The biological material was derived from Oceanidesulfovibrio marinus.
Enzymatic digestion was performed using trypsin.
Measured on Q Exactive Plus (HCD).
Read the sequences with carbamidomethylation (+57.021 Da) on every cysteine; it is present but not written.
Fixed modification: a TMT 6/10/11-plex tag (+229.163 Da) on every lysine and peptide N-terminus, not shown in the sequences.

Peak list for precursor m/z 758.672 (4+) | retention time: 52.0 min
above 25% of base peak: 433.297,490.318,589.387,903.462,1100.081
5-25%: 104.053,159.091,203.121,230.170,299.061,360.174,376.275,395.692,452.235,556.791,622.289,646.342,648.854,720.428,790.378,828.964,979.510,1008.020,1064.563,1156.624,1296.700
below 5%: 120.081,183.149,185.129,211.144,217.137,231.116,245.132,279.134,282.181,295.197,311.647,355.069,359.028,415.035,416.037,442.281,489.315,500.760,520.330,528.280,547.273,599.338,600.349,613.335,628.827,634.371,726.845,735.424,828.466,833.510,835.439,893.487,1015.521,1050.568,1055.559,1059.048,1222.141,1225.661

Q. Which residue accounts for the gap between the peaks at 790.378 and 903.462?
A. Measured gap 113.084 versus residue mass 113.084: a match to leucine or isoleucine (L/I).

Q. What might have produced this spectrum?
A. {"TMCPALPLADKEGDGIAIMVGGK": "99%"}

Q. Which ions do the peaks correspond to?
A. imm M at 104.053; int(LP-CO) at 183.149; int(AL) at 185.129; int(MV-CO) at 203.121; int(LP) at 211.144; int(IM-CO) at 217.137; whole tag at 230.170; int(MV) at 231.116; int(IM) at 245.132; int(PAL) at 282.181; y4++ at 295.197; y1 at 376.275; y2 at 433.297; y3 at 490.318; y4 at 589.387; b3 at 622.289; y5 at 720.428; b5 at 790.378; b11++ at 828.964; y6 at 833.510; b12++ at 893.487; b6 at 903.462; b14++ at 979.510; b15++ at 1008.020; b16-H2O++ at 1055.559; b16++ at 1064.563; b17++ at 1100.081; b18++ at 1156.624; b19++ at 1222.141

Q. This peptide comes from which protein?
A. Dissimilatory-type sulfite reductase subunit beta (dsrB, A0A6P1ZKV4), residues 266 to 288.

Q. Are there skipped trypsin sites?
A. 1, on the C-terminal side of K11.

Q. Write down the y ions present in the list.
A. y1, y2, y3, y4, y5 and y6.